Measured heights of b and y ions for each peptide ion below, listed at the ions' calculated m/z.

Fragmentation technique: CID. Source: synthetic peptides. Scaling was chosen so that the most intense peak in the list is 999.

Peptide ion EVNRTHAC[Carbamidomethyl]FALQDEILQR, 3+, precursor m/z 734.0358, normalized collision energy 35
229.118, 8 "b2"
250.135, 3 "b4++"
265.176, 2 "y4++"
303.178, 59 "y2"
343.161, 7 "b3"
369.188, 29 "b6++"
387.211, 11 "y6++"
404.707, 81 "b7++"
416.262, 183 "y3"
451.241, 21 "y7++"
484.722, 198 "b8++"
499.262, 49 "b4"
507.783, 35 "y8++"
529.346, 146 "y4"
543.301, 11 "y9++"
558.256, 338 "b9++"
593.775, 999 "b10++"
600.310, 54 "b5"
650.317, 583 "b11++"
658.388, 284 "y5"
696.851, 318 "y11++"
714.346, 539 "b12++"
737.369, 26 "b6"
771.860, 287 "b13++"
773.415, 556 "y6"
800.899, 33 "y13++"
808.406, 133 "b7"
836.381, 304 "b14++"
851.422, 40 "y14++"
892.923, 306 "b15++"
901.474, 577 "y7"
929.473, 57 "y15++"
949.465, 158 "b16++"
968.437, 40 "b8"
986.495, 43 "y16++"
1013.494, 201 "b17++"
1014.558, 415 "y8"
1085.595, 178 "y9"
1115.505, 21 "b9"
1186.542, 50 "b10"
1232.663, 72 "y10"
1299.626, 32 "b11"
1392.694, 40 "y11"
1427.685, 2 "b12"
1463.731, 14 "y12"

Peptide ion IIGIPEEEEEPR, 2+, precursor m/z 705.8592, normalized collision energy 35
227.175, 79 "b2"
272.172, 31 "y2"
284.197, 214 "b3"
394.675, 1 "y6++"
397.281, 280 "b4"
401.214, 12 "y3"
459.196, 1 "y7++"
494.334, 4 "b5"
507.722, 183 "y8++"
530.257, 12 "y4"
564.264, 17 "y9++"
592.775, 32 "y10++"
623.376, 6 "b6"
649.317, 24 "y11++"
659.299, 17 "y5"
752.419, 9 "b7"
788.342, 18 "y6"
881.461, 8 "b8"
917.385, 16 "y7"
1014.437, 999 "y8"
1127.521, 14 "y9"
1139.547, 43 "b10"
1184.543, 210 "y10"
1236.599, 1 "b11"
1297.627, 1 "y11"

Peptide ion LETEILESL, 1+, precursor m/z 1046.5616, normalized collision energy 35
344.182, 65 "b3"
348.177, 11 "y3"
461.261, 22 "y4"
473.224, 124 "b4"
574.345, 88 "y5"
586.308, 440 "b5"
699.392, 499 "b6"
703.387, 41 "y6"
804.435, 84 "y7"
828.435, 925 "b7"
915.467, 999 "b8"
933.478, 37 "y8"